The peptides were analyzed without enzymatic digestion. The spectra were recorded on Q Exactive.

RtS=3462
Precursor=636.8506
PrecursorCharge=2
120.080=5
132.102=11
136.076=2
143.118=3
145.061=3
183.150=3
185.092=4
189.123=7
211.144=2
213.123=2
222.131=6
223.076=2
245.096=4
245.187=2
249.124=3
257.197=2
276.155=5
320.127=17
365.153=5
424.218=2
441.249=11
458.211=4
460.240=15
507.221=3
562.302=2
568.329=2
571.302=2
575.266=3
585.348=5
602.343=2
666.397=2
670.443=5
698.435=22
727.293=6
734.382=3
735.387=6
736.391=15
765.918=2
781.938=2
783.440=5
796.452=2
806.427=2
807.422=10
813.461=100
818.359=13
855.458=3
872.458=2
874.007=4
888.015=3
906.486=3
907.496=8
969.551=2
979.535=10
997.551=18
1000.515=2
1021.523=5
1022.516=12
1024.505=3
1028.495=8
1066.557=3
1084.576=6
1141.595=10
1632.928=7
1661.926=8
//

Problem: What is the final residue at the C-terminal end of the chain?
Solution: L/I (leucine or isoleucine).

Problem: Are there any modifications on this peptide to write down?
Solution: The answer is no.

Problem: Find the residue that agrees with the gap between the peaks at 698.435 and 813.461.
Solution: The interval measures 115.026 and matches aspartate (D), residue mass 115.027.

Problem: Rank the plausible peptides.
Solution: FPRALIDPSSGL
Assignment confidence: 0.99

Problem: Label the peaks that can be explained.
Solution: 120.080 immonium F | 132.102 y1 | 145.061 internal-SG | 185.092 internal-PS | 189.123 y2 | 276.155 y3 | 460.240 y5 | 562.302 b11-H2O 2+ | 568.329 b5-NH3 | 571.302 b11 2+ | 575.266 y6 | 585.348 b5 | 666.397 internal-PRALID | 670.443 a6 | 698.435 b6 | 813.461 b7 | 969.551 a9 | 979.535 b9-H2O | 997.551 b9 | 1066.557 b10-H2O | 1084.576 b10 | 1141.595 b11

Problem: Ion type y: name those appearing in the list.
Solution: y1, y2, y3, y5 and y6.

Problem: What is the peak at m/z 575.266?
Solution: m/z 575.266 = y6; the last 6 residues (DPSSGL), charge 1+.